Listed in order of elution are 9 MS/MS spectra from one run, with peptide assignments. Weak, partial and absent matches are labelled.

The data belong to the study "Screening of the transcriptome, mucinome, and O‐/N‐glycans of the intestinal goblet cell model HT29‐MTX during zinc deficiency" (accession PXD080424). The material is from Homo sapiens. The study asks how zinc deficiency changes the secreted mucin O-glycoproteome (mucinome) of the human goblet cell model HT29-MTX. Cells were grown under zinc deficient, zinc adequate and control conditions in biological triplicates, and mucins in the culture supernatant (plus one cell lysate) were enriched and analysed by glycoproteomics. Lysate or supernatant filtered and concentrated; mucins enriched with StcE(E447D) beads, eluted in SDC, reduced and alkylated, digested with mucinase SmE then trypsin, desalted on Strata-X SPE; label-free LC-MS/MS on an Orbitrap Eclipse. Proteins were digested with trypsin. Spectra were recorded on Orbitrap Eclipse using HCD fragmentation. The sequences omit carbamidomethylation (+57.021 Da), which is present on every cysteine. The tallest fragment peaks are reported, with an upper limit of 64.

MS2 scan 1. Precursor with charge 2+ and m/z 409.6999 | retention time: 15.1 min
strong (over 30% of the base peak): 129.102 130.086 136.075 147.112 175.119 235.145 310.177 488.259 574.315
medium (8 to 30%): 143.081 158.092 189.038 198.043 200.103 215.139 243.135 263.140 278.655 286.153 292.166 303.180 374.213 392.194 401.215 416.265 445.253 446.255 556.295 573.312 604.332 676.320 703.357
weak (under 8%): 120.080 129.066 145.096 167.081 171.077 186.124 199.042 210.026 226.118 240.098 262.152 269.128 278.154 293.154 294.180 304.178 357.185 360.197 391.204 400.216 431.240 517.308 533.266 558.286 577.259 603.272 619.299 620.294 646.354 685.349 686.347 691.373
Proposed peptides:
#1 AAGMGAQGR	80%
#2 AAGMGAGQR	5%
Ions assigned (best match): 175.12 y1; 360.20 y3; 431.24 y4; 488.26 y5; 619.30 y6; 676.32 y7; 143.08 b2; 200.10 b3; 158.09 y1-NH3

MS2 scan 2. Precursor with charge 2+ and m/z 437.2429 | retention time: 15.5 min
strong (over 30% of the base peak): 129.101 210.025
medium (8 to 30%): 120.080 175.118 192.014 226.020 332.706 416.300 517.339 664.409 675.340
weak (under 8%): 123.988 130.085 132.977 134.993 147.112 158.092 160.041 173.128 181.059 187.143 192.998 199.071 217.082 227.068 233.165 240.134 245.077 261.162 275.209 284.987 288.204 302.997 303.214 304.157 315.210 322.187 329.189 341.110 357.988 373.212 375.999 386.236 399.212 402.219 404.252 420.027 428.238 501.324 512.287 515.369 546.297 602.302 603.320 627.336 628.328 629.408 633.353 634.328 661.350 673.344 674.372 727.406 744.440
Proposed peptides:
#1 EDNVIRK	99%
Modified residues: none | Formula: C36H64N12O13 | Intensity explained: 22% | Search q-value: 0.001 | Source protein: Integrin alpha-6 (ITGA6, P23229)
Ions assigned: 147.11 y1; 303.21 y2; 416.30 y3; 515.37 y4; 629.41 y5; 315.21 y5 2+; 744.44 y6; 245.08 b2; 129.10 y1-H2O; 130.09 y1-NH3; 727.41 y6-NH3; 227.07 b2-H2O; 341.11 b3-H2O; 217.08 a2; 428.24 prec-H2O 2+

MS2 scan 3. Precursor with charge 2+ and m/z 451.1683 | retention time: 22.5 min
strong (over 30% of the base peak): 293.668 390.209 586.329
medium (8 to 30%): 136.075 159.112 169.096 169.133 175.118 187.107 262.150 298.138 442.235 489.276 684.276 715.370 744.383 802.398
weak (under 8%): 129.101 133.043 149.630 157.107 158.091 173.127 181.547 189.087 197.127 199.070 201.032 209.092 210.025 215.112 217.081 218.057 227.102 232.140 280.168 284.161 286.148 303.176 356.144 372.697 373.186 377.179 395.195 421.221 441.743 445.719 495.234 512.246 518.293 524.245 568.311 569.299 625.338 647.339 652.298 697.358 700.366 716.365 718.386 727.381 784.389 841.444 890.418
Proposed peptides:
#1 GCCFDSR	90%
Modified residues: only the fixed ones | Formula: C34H52N12O13S2 | Intensity explained: 11% | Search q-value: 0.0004 | Source protein: Trefoil factor 3 (TFF3, Q07654)
Ions assigned: 175.12 y1; 262.15 y2; 377.18 y3; 524.25 y4; 684.28 y5; 218.06 b2; 157.11 y1-H2O; 158.09 y1-NH3; 133.04 immonium C(cam)
Likely also present: RPEEITR, charge 2, m/z 450.75; its peaks: 512.25 b4; 518.29 y4; 647.34 y5; 744.38 y6

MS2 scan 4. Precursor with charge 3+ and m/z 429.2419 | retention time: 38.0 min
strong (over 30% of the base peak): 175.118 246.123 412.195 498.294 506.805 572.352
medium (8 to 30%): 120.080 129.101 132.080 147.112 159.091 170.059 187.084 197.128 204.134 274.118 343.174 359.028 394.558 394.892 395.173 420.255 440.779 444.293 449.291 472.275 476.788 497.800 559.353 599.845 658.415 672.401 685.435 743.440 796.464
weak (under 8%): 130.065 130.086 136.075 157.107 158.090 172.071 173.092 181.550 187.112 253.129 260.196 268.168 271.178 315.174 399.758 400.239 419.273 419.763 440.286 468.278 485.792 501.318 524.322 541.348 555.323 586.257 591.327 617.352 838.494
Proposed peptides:
#1 SWDVTRPLRR	99%
Modified residues: none | Formula: C56H92N20O15 | Intensity explained: 43% | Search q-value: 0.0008 | Source protein: Growth/differentiation factor 15 (GDF15, Q99988)
Ions assigned: 175.12 y1; 541.35 y4; 271.18 y4 2+; 399.76 y6 2+; 449.29 y7 2+; 506.81 y8 2+; 599.85 y9 2+; 274.12 b2; 157.11 y1-H2O; 158.09 y1-NH3; 524.32 y4-NH3; 440.29 y7-H2O 2+; 440.78 y7-NH3 2+; 497.80 y8-H2O 2+; 498.29 y8-NH3 2+; 591.33 y9-NH3 2+; 246.12 a2; 159.09 immonium W

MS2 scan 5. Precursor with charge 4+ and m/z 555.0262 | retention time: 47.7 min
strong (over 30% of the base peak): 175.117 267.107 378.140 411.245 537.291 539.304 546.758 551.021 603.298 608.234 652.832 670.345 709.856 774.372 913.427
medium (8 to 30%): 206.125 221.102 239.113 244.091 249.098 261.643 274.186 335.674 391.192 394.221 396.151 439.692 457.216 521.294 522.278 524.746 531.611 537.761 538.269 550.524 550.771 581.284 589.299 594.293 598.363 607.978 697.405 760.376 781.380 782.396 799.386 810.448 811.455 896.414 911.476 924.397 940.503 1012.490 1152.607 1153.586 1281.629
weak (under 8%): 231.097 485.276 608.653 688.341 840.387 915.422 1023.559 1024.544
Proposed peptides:
#1 ITSPRDEWVFADM(ox)DLLHR	80%
Ions assigned: 175.12 y1; 915.42 y7; 709.86 y11 2+; 774.37 y12 2+; 670.35 b6; 335.67 b6 2+; 799.39 b7; 840.39 b14 2+; 782.40 y6-H2O; 781.38 b7-H2O; 391.19 b7-H2O 2+; 550.52 prec-H2O 4+; 550.77 prec-NH3 4+; 551.02 prec-NH3 4+ isotope

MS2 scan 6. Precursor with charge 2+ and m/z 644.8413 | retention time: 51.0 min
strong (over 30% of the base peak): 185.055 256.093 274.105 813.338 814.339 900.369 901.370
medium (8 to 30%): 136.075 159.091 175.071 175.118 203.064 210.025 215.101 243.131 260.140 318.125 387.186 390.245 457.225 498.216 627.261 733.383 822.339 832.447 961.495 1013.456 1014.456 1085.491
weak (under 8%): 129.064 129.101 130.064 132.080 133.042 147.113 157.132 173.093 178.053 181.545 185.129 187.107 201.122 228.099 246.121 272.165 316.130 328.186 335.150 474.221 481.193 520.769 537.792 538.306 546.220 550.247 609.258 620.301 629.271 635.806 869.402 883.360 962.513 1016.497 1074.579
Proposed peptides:
#1 DVLEVLDDSRK	90%
Modified residues: none | Formula: C54H93N15O21 | Intensity explained: 13% | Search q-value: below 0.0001 | Source protein: Epidermal growth factor receptor kinase substrate 8-like protein 1 (EPS8L1, Q8TE68)
Ions assigned: 147.11 y1; 390.25 y3; 620.30 y5; 733.38 y6; 832.45 y7; 961.50 y8; 1074.58 y9; 537.79 y9 2+; 215.10 b2; 328.19 b3; 457.23 b4; 129.10 y1-H2O; 187.11 a2
Likely also present: DSALSWEYCR, charge 2, m/z 643.78; its peaks: 175.12 y1; 203.06 b2; 335.15 y2; 387.19 b4; 474.22 b5; 813.34 y5; 900.37 y6

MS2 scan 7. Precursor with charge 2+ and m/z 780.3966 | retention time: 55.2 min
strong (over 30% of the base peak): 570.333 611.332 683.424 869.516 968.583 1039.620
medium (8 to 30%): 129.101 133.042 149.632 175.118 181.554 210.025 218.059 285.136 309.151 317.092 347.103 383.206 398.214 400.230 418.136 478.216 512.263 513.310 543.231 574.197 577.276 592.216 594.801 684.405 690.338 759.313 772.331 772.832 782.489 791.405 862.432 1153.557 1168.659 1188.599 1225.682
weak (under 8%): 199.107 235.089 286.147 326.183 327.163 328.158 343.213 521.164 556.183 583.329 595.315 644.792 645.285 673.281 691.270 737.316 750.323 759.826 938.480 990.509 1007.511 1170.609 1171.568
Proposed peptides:
#1 SSCGEAVSVLGLGPAR	99%
Modified residues: only the fixed ones | Formula: C64H110N20O23S | Intensity explained: 52% | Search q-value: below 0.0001 | Source protein: Receptor-type tyrosine-protein phosphatase H (PTPRH, Q9HD43)
Ions assigned: 175.12 y1; 400.23 y4; 513.31 y5; 570.33 y6; 683.42 y7; 782.49 y8; 869.52 y9; 968.58 y10; 1039.62 y11; 1168.66 y12; 1225.68 y13; 521.16 b5; 691.27 b7; 326.18 y3-NH3; 383.21 y4-NH3; 317.09 b3-H2O; 574.20 b6-H2O; 218.06 int. CG; 347.10 int. CGE; 418.14 int. CGEA; 133.04 immonium C(cam)

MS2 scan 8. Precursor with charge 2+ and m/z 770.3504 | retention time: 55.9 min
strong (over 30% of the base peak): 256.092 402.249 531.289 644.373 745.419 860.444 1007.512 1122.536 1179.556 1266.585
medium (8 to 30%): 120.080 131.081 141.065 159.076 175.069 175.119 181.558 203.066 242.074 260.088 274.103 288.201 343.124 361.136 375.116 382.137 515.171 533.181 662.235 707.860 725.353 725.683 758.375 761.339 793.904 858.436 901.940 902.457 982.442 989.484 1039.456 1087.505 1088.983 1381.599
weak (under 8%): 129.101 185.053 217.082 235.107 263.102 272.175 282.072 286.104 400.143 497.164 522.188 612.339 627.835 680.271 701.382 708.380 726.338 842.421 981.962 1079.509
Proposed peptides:
#1 GTDSGDFDTLENLR	99%
Modified residues: none | Formula: C63H98N18O27 | Intensity explained: 76% | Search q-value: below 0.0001 | Source protein: Mucin-5AC (MUC5AC, P98088)
Ions assigned: 175.12 y1; 288.20 y2; 402.25 y3; 531.29 y4; 644.37 y5; 745.42 y6; 860.44 y7; 1007.51 y8; 1122.54 y9; 1179.56 y10; 1266.59 y11; 1381.60 y12; 159.08 b2; 274.10 b3; 361.14 b4; 533.18 b6; 842.42 y7-H2O; 141.07 b2-H2O; 256.09 b3-H2O; 343.12 b4-H2O; 400.14 b5-H2O; 515.17 b6-H2O; 662.24 b7-H2O; 131.08 a2; 761.34 prec-H2O 2+; 175.07 int. DS-CO; 203.07 int. DS; 217.08 int. TD; 235.11 int. DF-CO; 242.07 int. DSG-H2O; 260.09 int. DSG; 263.10 int. DF; 375.12 int. DSGD; 120.08 immonium F

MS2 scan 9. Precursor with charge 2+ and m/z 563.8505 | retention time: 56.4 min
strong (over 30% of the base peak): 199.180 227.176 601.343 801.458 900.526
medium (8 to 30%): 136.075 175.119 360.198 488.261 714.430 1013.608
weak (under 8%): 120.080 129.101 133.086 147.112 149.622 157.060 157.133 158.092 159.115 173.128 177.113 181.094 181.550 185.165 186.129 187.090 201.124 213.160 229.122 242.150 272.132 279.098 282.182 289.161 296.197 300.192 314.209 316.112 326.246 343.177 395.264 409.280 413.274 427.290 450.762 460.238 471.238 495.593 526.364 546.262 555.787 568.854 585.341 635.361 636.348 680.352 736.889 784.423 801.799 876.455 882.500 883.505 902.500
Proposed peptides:
#1 ILVSLLQANR	99%
Modified residues: none | Formula: C50H91N15O14 | Intensity explained: 84% | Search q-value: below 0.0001 | Source protein: Annexin A13 (ANXA13, P27216)
Ions assigned: 175.12 y1; 289.16 y2; 360.20 y3; 488.26 y4; 601.34 y5; 714.43 y6; 801.46 y7; 900.53 y8; 450.76 y8 2+; 1013.61 y9; 227.18 b2; 326.25 b3; 413.27 b4; 526.36 b5; 158.09 y1-NH3; 272.13 y2-NH3; 343.18 y3-NH3; 471.24 y4-NH3; 784.42 y7-NH3; 882.50 y8-H2O; 883.51 y8-NH3; 395.26 b4-H2O; 199.18 a2; 173.13 int. SL-CO; 185.17 int. LV-CO; 201.12 int. SL; 213.16 int. LV; 242.15 int. LQ; 282.18 int. LVS-H2O; 296.20 int. SLL-H2O; 300.19 int. LVS; 314.21 int. SLL